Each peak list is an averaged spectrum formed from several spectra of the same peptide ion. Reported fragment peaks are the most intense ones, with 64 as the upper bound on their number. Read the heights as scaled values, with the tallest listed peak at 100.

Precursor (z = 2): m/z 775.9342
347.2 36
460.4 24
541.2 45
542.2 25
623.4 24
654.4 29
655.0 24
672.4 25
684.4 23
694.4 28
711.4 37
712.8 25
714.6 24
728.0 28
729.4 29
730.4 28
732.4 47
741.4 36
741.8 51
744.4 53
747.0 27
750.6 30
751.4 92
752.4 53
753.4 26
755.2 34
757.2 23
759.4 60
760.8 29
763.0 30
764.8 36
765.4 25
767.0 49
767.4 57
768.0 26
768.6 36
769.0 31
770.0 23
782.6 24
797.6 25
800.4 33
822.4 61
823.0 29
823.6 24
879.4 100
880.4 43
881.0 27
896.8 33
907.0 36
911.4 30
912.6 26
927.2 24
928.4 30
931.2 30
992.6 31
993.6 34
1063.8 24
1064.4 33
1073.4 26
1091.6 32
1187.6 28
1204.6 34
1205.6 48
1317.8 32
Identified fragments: 347.2 y3, 460.4 y4, 541.2 b6-H2O, 623.4 y5, 654.4 b7-H2O, 672.4 b7, 694.4 y6, 711.4 b8-H2O, 729.4 b8, 732.4 y15^2, 751.4 y7, 752.4 y7+i, 767.0 precursor-H2O^2, 800.4 b9, 822.4 y8, 879.4 y9, 880.4 y9+i, 928.4 b11, 992.6 y10, 1091.6 b12, 1204.6 b13, 1317.8 b14
Best hit: SVIGMAIGAGAYILSK (0.99)
Mods: none; Explained intensity: 41%; Cleavages seen: 10 of 15; Order taken from the database: V2-A6, S15-K16

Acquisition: Sample: Danio rerio. Fragmentation technique: CID. Low-resolution MS/MS; allow 0.5 m/z on fragment masses.